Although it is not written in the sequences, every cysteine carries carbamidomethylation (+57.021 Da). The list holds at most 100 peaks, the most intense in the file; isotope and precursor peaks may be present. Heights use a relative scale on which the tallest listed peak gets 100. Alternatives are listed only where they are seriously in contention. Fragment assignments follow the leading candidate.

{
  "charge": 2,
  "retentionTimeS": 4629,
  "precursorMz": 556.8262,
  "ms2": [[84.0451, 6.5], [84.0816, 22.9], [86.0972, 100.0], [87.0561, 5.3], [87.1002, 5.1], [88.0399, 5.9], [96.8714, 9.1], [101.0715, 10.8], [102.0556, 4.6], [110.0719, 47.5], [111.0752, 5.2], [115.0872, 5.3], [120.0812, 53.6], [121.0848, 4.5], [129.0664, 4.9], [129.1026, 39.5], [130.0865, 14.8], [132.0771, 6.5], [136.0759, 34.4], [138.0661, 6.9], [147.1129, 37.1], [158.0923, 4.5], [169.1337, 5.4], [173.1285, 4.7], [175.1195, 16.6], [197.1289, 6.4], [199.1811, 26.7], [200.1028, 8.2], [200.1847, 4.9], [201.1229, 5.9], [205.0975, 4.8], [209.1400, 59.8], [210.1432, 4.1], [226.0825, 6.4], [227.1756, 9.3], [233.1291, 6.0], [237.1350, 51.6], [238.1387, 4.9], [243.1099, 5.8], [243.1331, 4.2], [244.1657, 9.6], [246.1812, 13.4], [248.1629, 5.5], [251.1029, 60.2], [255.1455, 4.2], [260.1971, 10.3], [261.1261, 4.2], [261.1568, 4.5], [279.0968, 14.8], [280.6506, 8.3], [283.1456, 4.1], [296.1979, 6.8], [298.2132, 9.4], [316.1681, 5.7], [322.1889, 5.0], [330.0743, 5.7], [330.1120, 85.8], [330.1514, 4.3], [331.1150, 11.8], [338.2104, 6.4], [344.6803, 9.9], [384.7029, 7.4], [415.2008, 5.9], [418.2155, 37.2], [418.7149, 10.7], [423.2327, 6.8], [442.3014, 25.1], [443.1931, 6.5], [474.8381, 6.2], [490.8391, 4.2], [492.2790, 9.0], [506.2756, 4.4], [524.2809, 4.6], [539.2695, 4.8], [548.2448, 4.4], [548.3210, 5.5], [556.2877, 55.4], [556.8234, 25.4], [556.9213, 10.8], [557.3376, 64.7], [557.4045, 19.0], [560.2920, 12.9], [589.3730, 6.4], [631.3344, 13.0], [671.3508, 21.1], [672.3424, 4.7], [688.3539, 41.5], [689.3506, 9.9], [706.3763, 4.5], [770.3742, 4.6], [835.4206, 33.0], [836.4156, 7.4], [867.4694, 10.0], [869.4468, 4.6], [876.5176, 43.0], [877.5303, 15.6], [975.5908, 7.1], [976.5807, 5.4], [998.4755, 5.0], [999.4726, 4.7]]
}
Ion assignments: immonium K-NH3 (84.0816), immonium H (110.0719), immonium H isotope (111.0752), immonium F (120.0812), immonium F isotope (121.0848), y1-H2O (129.1026), y1-NH3 (130.0865), y1 (147.1129), a2 (209.1400), a2 isotope (210.1432), b2 (237.1350), b2 isotope (238.1387), y2 (246.1812), internal-PVV (296.1979), b7^2+ (384.7029), y4 (442.3014), b5-H2O (506.2756), b5 (524.2809), parent-NH3^2+ (548.3210), parent^2+ (556.8234), y5 (589.3730), b6 (671.3508), b8 (867.4694), y8 (876.5176), y9 (975.5908)
Best match: HVTSVFPVVK, 99%
Mods: none | Chemical formula: C53H85N13O13 | Calculated monoisotopic mass: 1111.6390 Da | Share of listed intensity explained: 34% | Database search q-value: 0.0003 | Protein: THO complex subunit 2 (THO2, P53552) | Protein positions: 1150-1159 | Neutral mass: 1111.638 Da

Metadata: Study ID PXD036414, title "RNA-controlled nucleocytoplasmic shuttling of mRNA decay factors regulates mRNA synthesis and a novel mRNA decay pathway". The sample comes from Saccharomyces cerevisiae. The peptides come from proteins digested with trypsin. The peptide ions were fragmented by HCD; the mass spectrometer was Q Exactive.